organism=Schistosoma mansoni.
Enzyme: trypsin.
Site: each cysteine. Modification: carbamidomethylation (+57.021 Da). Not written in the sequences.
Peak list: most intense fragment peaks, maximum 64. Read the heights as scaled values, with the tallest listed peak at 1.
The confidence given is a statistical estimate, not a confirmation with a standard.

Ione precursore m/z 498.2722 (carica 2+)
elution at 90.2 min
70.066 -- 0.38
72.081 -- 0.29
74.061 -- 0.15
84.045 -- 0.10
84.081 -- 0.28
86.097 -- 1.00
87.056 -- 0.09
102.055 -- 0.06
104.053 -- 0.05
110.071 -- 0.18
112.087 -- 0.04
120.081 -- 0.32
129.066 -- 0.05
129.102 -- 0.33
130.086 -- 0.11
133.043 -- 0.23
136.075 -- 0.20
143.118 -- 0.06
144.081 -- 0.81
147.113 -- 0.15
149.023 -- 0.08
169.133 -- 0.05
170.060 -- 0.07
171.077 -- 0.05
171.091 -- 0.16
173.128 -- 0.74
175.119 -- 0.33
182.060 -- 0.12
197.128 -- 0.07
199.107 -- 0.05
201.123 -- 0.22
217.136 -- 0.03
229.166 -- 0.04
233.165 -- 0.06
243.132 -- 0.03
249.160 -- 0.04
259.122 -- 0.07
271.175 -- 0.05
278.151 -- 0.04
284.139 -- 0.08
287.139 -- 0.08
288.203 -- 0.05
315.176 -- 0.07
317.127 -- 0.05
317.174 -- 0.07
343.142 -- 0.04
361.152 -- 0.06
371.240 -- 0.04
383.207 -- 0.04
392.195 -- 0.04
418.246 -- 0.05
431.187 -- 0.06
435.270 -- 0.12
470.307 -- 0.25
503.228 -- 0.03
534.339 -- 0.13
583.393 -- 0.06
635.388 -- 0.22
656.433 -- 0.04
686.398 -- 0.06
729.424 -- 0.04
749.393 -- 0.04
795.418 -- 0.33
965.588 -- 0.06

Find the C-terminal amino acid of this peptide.
Arginine, written R.

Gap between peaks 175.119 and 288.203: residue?
The gap equals 113.084 and corresponds to leucine or isoleucine (L/I), which has a residue mass of 113.084.

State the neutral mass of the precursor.
That works out to 994.530 Da: (m/z − 1.00728) × 2.

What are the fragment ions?
  175.119 y1
  288.203 y2
  435.270 y3
  534.339 y4
  635.388 y5
  795.418 y6
  201.123 b2
  361.152 b3
  271.175 y2-NH3
  418.246 y3-NH3
  343.142 b3-H2O
  173.128 a2
  72.081 imm V
  74.061 imm T
  86.097 imm L/I
  112.087 imm R-NH3
  120.081 imm F
  133.043 imm C(cam)

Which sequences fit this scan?
- SLCTVFLR, almost certain